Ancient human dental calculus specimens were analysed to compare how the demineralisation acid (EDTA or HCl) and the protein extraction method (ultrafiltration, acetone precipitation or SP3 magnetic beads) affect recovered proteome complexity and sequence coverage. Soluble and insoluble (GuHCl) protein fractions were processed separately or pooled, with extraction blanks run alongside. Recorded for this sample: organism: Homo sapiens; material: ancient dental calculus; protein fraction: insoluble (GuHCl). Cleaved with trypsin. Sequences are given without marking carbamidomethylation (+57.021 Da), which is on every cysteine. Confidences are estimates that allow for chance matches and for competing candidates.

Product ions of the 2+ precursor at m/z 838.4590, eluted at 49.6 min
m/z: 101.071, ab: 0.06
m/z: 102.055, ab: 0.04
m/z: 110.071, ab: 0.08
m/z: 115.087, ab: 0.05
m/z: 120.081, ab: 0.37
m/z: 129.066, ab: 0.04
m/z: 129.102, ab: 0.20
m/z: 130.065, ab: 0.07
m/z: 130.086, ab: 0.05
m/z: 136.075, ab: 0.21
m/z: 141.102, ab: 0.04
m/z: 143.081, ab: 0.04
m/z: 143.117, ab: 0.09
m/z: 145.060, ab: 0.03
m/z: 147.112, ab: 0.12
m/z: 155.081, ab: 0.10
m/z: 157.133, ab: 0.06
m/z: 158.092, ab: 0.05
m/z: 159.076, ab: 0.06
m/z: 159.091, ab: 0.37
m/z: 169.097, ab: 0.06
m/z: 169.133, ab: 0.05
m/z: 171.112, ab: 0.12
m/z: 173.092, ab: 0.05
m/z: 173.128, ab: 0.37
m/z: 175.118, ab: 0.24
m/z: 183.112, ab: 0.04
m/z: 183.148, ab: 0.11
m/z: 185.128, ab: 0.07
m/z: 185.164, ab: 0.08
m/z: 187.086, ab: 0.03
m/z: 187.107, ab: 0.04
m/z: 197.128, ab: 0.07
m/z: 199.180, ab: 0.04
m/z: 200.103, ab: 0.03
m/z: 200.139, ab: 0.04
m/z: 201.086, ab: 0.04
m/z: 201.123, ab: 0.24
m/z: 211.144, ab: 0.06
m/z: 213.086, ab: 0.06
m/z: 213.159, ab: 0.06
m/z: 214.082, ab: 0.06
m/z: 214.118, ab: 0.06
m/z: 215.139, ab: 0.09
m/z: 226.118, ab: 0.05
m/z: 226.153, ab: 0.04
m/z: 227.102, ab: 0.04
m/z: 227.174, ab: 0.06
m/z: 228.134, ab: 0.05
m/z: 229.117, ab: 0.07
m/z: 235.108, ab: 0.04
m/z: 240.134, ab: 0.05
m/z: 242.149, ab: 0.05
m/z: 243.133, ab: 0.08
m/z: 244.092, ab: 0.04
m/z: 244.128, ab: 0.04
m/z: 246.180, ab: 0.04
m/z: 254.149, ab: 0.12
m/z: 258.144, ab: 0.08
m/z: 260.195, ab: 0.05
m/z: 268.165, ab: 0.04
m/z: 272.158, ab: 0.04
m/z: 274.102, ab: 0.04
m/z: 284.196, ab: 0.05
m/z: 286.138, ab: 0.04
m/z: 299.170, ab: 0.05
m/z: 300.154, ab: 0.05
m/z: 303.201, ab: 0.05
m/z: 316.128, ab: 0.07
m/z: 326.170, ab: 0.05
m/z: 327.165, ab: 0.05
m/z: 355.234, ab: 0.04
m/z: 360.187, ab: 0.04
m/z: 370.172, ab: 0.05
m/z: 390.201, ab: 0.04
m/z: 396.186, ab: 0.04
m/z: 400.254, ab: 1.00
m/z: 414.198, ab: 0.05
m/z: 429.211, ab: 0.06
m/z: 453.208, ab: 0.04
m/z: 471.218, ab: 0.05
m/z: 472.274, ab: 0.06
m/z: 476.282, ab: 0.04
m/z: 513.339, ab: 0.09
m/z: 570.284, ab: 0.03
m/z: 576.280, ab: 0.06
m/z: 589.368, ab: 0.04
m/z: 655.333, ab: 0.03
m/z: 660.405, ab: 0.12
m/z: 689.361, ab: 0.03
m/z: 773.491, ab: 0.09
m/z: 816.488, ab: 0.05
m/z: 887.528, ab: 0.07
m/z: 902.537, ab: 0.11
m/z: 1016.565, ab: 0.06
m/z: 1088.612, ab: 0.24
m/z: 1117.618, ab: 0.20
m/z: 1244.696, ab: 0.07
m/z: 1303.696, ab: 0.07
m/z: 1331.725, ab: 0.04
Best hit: SLGSSGVWEIFIPGVK (confidence 99%)
Modified residues: none
Molecular formula: C79H122N18O22
Calculated mass: 1674.8981 Da
Mass error: +3.2 ppm
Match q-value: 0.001
Neutral mass: 1674.903 Da
Stretches of unproven order: S1-L2, G6-V7
Peak assignments:
- y1 +K, 147.112
- y2 +V, 246.180
- y3 +G, 303.201
- y4 +P, 400.254
- y5 +I, 513.339
- y6 +F, 660.405
- y7 +I, 773.491
- y8 +E, 902.537
- y9 +W, 1088.612
- y11 +GV, 1244.696
- y12 +S, 1331.725
- b2 +SL, 201.123
- b3 +G, 258.144
- y1-H2O, 129.102
- y1-NH3, 130.086
- b2-H2O, 183.112
- b3-H2O, 240.134
- b4-H2O, 327.165
- b5-H2O, 414.198
- b6-H2O, 471.218
- b7-H2O, 570.284
- a2, 173.128
- LG-CO internal, 143.117
- GS internal, 145.060
- PG internal, 155.081
- LG internal, 171.112
- IP-CO internal, 183.148
- IP internal, 211.144
- EI-CO internal, 215.139
- SGV-H2O internal, 226.118
- EI internal, 243.133
- SGV internal, 244.128
- PGV internal, 254.149
- IPG internal, 268.165
- WE internal, 316.128
- EIF internal, 390.201
- WEI internal, 429.211
- WEIF internal, 576.280
- immonium E, 102.055
- immonium F, 120.081
- immonium W, 159.091